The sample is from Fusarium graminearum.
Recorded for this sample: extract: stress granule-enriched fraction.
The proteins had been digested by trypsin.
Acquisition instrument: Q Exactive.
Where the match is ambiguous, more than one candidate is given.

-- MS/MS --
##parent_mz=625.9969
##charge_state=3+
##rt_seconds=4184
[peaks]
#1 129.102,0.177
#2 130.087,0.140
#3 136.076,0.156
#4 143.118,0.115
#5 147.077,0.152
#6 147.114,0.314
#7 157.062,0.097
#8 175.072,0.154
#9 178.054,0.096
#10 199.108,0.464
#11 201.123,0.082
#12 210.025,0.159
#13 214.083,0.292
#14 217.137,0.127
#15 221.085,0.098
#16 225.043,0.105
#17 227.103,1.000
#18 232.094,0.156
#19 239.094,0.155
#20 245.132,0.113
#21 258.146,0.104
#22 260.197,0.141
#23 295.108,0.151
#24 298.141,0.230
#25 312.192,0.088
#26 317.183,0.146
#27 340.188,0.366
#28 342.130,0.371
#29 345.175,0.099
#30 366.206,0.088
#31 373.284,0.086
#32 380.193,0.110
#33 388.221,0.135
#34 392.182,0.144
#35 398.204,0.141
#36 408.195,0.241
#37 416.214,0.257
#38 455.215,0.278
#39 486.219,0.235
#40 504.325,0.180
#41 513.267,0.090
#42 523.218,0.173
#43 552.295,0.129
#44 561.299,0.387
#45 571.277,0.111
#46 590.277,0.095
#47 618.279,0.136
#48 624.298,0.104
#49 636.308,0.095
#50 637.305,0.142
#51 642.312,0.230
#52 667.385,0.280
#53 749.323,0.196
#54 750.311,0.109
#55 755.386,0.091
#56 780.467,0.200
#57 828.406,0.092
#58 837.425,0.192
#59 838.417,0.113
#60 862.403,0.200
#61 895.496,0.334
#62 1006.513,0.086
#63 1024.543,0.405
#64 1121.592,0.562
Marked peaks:
| m/z | ion |
|---|---|
| 147.11 | y1 +K |
| 260.20 | y2 +I |
| 373.28 | y3 +L |
| 504.33 | y4 +M |
| 667.39 | y5 +Y |
| 780.47 | y6 +L |
| 895.50 | y7 +D |
| 1024.54 | y8 +E |
| 1121.59 | y9 +P |
| 561.30 | y9^2 |
| 175.07 | b2 +SS |
| 232.09 | b3 +G |
| 345.18 | b4 +L |
| 416.21 | b5 +A |
| 513.27 | b6 +P |
| 642.31 | b7 +E |
| 755.39 | b8 +L |
| 129.10 | y1-H2O |
| 130.09 | y1-NH3 |
| 1006.51 | y8-H2O |
| 552.30 | y9-H2O^2 |
| 157.06 | b2-H2O |
| 214.08 | b3-H2O |
| 398.20 | b5-H2O |
| 624.30 | b7-H2O |
| 147.08 | a2 |
| 317.18 | a4 |
| 388.22 | a5 |
| 199.11 | internal PE-CO |
| 217.14 | internal ML-CO |
| 227.10 | internal PE |
| 245.13 | internal ML |
| 258.15 | internal SGL |
| 298.14 | internal APE |
| 340.19 | internal PEL |
| 342.13 | internal PED |
| 392.18 | internal DLY |
| 408.20 | internal LYM |
| 455.22 | internal LPED |
| 618.28 | internal PEDLY |
| 749.32 | internal PEDLYM |
| 136.08 | immonium Y |
Rank 1: SSGLAPELPEDLYMLIK
Match confidence: 0.99
Explained intensity: 77%
Bonds covered: 15 of 16
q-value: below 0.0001
Source protein: Small ribosomal subunit protein uS15 N-terminal domain-containing protein (FUG_LOCUS244932, A0A2H3G2C9)
Location: 77-93
Organism: Gibberella zeae
Stretches of unproven order: none